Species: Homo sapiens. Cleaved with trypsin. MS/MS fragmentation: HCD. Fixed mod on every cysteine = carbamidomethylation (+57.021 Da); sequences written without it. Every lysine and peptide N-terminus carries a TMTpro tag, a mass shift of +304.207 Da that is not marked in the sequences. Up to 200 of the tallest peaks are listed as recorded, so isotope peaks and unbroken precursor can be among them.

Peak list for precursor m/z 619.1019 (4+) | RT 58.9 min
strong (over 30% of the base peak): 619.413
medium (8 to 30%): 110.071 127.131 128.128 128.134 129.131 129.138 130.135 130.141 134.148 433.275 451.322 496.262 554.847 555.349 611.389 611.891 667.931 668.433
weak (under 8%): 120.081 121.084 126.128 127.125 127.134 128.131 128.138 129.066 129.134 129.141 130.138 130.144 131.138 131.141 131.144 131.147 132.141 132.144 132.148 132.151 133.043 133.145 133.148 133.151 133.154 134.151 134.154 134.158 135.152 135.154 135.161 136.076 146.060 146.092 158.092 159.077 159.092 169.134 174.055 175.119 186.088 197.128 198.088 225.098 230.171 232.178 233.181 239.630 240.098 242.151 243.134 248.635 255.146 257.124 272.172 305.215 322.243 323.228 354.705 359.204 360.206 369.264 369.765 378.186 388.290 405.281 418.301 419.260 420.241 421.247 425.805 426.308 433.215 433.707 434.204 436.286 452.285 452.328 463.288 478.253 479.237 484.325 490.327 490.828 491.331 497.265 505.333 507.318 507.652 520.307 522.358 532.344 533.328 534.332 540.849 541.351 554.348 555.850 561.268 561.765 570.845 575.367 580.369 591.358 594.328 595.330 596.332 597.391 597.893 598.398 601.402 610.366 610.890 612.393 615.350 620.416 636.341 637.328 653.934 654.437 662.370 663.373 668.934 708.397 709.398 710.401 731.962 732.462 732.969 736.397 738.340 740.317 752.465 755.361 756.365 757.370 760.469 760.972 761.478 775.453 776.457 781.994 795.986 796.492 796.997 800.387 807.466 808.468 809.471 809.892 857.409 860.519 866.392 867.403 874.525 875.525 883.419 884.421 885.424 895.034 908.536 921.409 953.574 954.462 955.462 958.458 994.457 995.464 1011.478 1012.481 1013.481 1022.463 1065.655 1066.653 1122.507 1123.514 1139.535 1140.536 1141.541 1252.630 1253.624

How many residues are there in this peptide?
A total of 16 residues.

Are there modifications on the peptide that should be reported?
No, there is none to report.

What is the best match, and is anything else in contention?
KLEELIQGAQCVHSPR
Estimated confidence: 99%

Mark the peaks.
imm H 110.07, tag reporter 126.13, tag reporter 127.13, tag reporter 127.13, tag reporter 127.13, tag reporter 128.13, tag reporter 128.13, tag reporter 128.13, tag reporter 128.14, int GA 129.07, tag reporter 129.13, tag reporter 129.13, tag reporter 129.14, tag reporter 129.14, tag reporter 130.14, tag reporter 130.14, tag reporter 130.14, tag reporter 130.14, tag reporter 131.14, tag reporter 131.14, tag reporter 131.14, tag reporter 131.15, tag reporter 132.14, tag reporter 132.14, tag reporter 132.15, tag reporter 132.15, imm C(cam) 133.04, tag reporter 133.15, tag reporter 133.15, tag reporter 133.15, tag reporter 133.15, tag reporter 134.15, tag reporter 134.15, tag reporter 134.15, tag reporter 134.16, tag reporter 135.15, tag reporter 135.15, tag reporter 135.16, y1-NH3+ 158.09, y1+ 175.12, int QG 186.09, int HS 225.10, y4-H2O++ 239.63, int IQ 242.15, int LE 243.13, y4++ 248.64, y2-NH3+ 255.15, int QGA 257.12, y2+ 272.17, tag ion 305.22, y3+ 359.20, y3+ iso1 360.21, b1++ 369.26, b1++ iso1 369.77, y6++ 378.19, b2++ 425.81, b2++ iso1 426.31, y7-H2O++ 433.22, y7-NH3++ 433.71, y4-H2O+ 478.25, y4-NH3+ 479.24, b3++ 490.33, b3++ iso1 490.83, b3++ iso2 491.33, y4+ 496.26, y4+ iso1 497.27, b4++ 554.85, b4++ iso1 555.35, b4++ iso2 555.85, y10-H2O++ 561.27, y10-NH3++ 561.77, y5+ 595.33, y5+ iso1 596.33, b5++ 611.39, b5++ iso1 611.89, b5++ iso2 612.39, b6++ 667.93, b6++ iso1 668.43, b6++ iso2 668.93, b7++ 731.96, b7++ iso1 732.46, b7++ iso2 732.97, y6-NH3+ 738.34, y6+ 755.36, y6+ iso1 756.37, y6+ iso2 757.37, b8++ 760.47, b8++ iso1 760.97, b8++ iso2 761.48, b9++ 795.99, y7-NH3+ 866.39, y7-NH3+ iso1 867.40, y7+ 883.42, y7+ iso1 884.42, y7+ iso2 885.42, y8+ 954.46, y8+ iso1 955.46, y9-NH3+ 994.46, y9-NH3+ iso1 995.46, y9+ 1011.48, y9+ iso1 1012.48, y9+ iso2 1013.48, y10-NH3+ 1122.51, y10-NH3+ iso1 1123.51, y10+ 1139.54, y10+ iso1 1140.54, y10+ iso2 1141.54, y11+ 1252.63, y11+ iso1 1253.62